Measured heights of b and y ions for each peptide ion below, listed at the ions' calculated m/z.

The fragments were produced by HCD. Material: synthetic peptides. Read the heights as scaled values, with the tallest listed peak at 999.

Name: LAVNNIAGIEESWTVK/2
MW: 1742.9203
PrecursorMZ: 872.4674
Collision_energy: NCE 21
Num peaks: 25
147.113 84 y1
185.128 77 b2
246.181 20 y2
284.197 68 b3
347.229 127 y3
398.240 58 b4
496.258 20 y8++
512.283 150 b5
533.308 48 y4
620.340 87 y5
625.367 336 b6
696.404 194 b7
730.873 81 y13++
749.383 108 y6
753.425 46 b8
780.407 132 y14++
866.509 153 b9
878.425 413 y7
991.509 80 y8
1048.531 549 y9
1119.568 999 y10
1124.595 20 b11
1232.652 123 y11
1346.695 89 y12
1460.738 59 y13

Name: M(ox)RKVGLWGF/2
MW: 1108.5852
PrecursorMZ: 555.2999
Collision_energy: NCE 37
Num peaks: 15
166.086 999 y1
223.108 547 y2
294.668 28 b5++
304.144 51 b2
351.210 309 b6++
409.187 202 y3
432.239 144 b3
444.250 150 b7++
472.760 197 b8++
531.307 174 b4
588.329 294 b5
701.413 699 b6
806.456 58 y7
887.492 109 b7
944.513 69 b8

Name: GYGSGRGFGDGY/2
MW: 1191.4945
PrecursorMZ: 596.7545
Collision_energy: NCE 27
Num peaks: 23
182.081 182 y1
221.092 224 b2
239.103 203 y2
278.114 73 b3
354.130 20 y3
365.146 20 b4
411.151 25 y4
458.201 16 y9++
477.707 93 b10++
486.712 88 y10++
558.219 10 y5
568.244 47 y11++
578.268 43 b6
615.241 12 y6
635.290 20 b7
771.342 12 y7
782.358 134 b8
828.363 159 y8
839.379 75 b9
915.396 157 y9
954.406 369 b10
972.417 999 y10
1011.428 167 b11

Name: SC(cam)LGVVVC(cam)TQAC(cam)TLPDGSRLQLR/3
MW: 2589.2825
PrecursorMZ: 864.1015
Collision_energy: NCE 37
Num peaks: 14
175.119 825 y1
248.070 927 b2
361.154 304 b3
415.254 936 y7++
416.262 154 y3
418.175 414 b4
517.244 204 b5
521.294 178 y9++
829.500 999 y7
938.462 453 y16++
987.996 610 y17++
1037.530 676 y18++
1087.064 161 y19++
1115.575 359 y20++

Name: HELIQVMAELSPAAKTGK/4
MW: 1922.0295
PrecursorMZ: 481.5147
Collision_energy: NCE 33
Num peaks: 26
147.113 141 y1
204.134 109 y2
267.109 80 b2
305.182 98 y3
311.171 127 b5++
336.706 532 y7++
360.706 50 b6++
380.193 239 b3
380.222 112 y8++
401.885 29 y12+++
433.277 106 y4
436.764 135 y9++
493.277 334 b4
501.285 172 y10++
504.314 141 y5
536.803 325 y11++
575.351 152 y6
602.324 150 y12++
621.336 744 b5
672.404 958 y7
720.404 999 b6
759.436 498 y8
851.444 56 b7
872.520 196 y9
1001.563 50 y10
1072.600 32 y11

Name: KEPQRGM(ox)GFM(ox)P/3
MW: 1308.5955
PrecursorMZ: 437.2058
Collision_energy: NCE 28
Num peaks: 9
116.071 875 y1
258.145 55 b2
263.106 20 y2
422.211 44 b7++
450.721 627 b8++
483.256 26 b4
524.256 999 b9++
597.773 226 b10++
639.357 44 b5

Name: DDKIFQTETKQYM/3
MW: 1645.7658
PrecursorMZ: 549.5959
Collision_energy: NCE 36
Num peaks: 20
150.058 999 y1
231.061 56 b2
310.158 6 b5++
313.122 98 y2
335.665 8 y5++
359.156 120 b3
374.187 18 b6++
424.711 8 b7++
441.180 32 y3
472.240 241 b4
569.275 46 y4
619.309 110 b5
667.833 21 b11++
670.323 98 y5
747.367 27 b6
799.365 25 y6
848.415 11 b7
977.457 7 b8
1078.505 6 b9
1206.600 7 b10

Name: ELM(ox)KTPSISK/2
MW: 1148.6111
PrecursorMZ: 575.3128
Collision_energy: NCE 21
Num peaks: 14
147.113 203 y1
234.145 481 y2
243.134 107 b2
390.169 154 b3
454.250 999 y8++
510.792 504 y9++
518.264 112 b4
531.314 560 y5
619.312 211 b5
632.361 633 y6
760.456 430 y7
907.492 211 y8
916.481 191 b8
1003.513 139 b9

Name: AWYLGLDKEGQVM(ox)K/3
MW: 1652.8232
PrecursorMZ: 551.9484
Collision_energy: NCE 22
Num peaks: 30
147.113 8 y1
258.124 463 b2
289.652 2 y5++
294.148 9 y2
354.173 1 y6++
393.217 6 y3
418.221 8 y7++
421.187 102 b3
474.253 1 b8++
475.734 17 y8++
521.275 3 y4
532.276 25 y9++
534.271 23 b4
538.774 3 b9++
560.787 318 y10++
567.285 1 b10++
578.297 14 y5
591.293 5 b5
617.329 270 y11++
631.314 1 b11++
680.848 1 b12++
698.861 999 y12++
704.377 3 b6
707.339 11 y6
754.366 2 b13++
791.900 37 y13++
835.434 4 y7
947.499 1 b8
950.461 4 y8
1120.567 5 y10

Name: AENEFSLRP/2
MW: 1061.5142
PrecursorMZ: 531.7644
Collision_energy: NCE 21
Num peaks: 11
116.071 530 y1
201.087 613 b2
272.172 217 y2
431.725 353 y7++
444.173 351 b4
472.288 397 y4
474.233 551 b8++
619.356 911 y5
748.399 421 y6
862.442 999 y7
947.458 705 b8

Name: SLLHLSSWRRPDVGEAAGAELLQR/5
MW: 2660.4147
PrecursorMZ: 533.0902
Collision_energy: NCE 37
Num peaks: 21
175.119 415 y1
201.123 440 b2
208.634 50 y3++
265.176 45 y4++
303.178 534 y2
416.262 999 y3
451.266 59 b4
529.346 601 y4
578.641 195 b15+++
602.320 250 b16+++
625.999 54 b17+++
645.006 89 b18+++
658.388 206 y5
724.891 119 b12++
802.936 85 b14++
867.458 388 b15++
902.976 331 b16++
924.494 114 b8
938.495 89 b17++
967.006 451 b18++
1002.524 153 b19++

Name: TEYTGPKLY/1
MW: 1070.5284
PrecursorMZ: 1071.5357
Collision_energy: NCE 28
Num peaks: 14
231.098 53 b2
295.165 15 y2
394.161 43 b3
423.260 45 y3
495.209 26 b4
520.313 490 y4
552.230 39 b5
577.334 447 y5
649.283 25 b6
678.382 344 y6
777.378 238 b7
841.445 386 y7
890.462 999 b8
970.488 40 y8

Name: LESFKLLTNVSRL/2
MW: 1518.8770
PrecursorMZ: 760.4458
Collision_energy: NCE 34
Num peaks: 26
132.102 12 y1
243.134 463 b2
288.203 29 y2
330.166 349 b3
375.235 96 y3
458.285 52 y8++
474.303 59 y4
477.234 39 b4
522.332 169 y9++
588.346 160 y5
595.866 46 y10++
605.329 91 b5
639.382 149 y11++
689.394 661 y6
694.898 80 b12++
703.904 205 y12++
718.413 190 b6
802.478 995 y7
831.497 54 b7
915.562 999 y8
932.545 14 b8
1043.657 344 y9
1046.588 7 b9
1190.726 90 y10
1277.758 219 y11
1406.800 21 y12

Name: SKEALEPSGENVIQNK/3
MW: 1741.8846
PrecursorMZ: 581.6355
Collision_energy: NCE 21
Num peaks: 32
147.113 79 y1
173.092 56 b3++
216.134 55 b2
261.156 109 y2
301.187 22 y5++
329.674 66 b6++
345.177 25 b3
358.208 75 y6++
378.200 67 b7++
389.214 169 y3
416.214 38 b4
421.716 37 b8++
451.241 55 y8++
502.298 534 y4
514.748 67 b10++
529.298 178 b5
543.283 999 y10++
571.770 401 b11++
601.367 108 y5
607.804 244 y11++
621.304 270 b12++
658.341 490 b6
677.846 51 b13++
715.410 205 y6
741.875 41 b14++
755.393 71 b7
844.452 38 y7
899.447 44 b9
901.474 111 y8
988.506 45 y9
1028.490 64 b10
1085.559 54 y10